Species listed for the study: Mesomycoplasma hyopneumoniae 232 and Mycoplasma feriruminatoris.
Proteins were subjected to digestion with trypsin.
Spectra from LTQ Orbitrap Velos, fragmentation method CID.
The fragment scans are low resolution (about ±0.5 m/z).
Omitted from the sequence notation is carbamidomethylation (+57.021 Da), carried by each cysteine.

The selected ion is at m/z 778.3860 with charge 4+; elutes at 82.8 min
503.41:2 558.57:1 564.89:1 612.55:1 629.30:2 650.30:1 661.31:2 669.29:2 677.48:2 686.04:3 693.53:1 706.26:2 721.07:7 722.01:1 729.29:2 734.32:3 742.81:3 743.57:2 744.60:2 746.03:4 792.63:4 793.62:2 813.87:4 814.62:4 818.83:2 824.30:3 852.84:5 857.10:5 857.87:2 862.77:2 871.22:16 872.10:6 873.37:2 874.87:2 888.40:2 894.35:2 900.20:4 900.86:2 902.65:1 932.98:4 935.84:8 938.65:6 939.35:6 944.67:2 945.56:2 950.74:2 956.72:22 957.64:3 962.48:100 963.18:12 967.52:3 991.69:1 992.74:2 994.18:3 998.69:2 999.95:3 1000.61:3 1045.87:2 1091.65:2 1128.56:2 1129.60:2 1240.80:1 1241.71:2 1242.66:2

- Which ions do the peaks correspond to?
  y6 (744.60), y14^2 (813.87), y15^2 +N (871.22), y16^2 +E (935.84), y25^3 (962.48), b10 (1128.56), b12^2 +LE (686.04), b13^2 +N (742.81), b14^2 +V (792.63)

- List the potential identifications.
  1. IIADEVDKEDLENVSSFDFAEQINNKK [99%]